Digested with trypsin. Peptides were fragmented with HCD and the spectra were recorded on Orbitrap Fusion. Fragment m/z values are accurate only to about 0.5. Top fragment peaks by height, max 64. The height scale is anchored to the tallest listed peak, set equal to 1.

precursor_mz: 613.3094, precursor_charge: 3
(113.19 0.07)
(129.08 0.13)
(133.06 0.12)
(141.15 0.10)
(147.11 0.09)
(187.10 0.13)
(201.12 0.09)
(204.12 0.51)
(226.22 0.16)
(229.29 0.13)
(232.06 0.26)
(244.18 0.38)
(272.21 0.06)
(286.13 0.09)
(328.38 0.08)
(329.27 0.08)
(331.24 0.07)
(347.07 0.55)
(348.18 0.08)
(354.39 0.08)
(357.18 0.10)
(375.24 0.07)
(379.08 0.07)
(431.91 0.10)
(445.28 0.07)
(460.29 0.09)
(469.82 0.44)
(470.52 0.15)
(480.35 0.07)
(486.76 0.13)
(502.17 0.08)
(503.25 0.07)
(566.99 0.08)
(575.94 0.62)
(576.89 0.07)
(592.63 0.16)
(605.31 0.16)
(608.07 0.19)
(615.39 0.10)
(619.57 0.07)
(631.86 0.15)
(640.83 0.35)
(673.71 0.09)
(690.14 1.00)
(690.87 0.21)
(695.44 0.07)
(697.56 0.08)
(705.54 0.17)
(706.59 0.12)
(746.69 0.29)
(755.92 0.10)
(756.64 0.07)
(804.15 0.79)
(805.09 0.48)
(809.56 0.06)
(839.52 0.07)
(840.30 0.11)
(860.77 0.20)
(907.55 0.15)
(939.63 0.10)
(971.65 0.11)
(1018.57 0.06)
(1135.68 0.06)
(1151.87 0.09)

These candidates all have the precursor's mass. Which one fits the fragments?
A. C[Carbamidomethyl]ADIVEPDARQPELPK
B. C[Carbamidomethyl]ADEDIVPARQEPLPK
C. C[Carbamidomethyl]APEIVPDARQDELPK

Answer: A
How many b and y ions does each candidate match? 15 for A, 10 for B and 10 for C.

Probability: 99%
Marked peaks:
147.11 y1
244.18 y2
357.18 y3
469.82 y8^2
575.94 y10^2
640.83 y11^2
690.14 y12^2
746.69 y13^2
804.15 y14^2
839.52 y15^2
232.06 b2
347.07 b3
129.08 y1-18
226.22 y2-18
566.99 y10-18^2
133.06 a1
204.12 a2
460.29 b4 or y12^3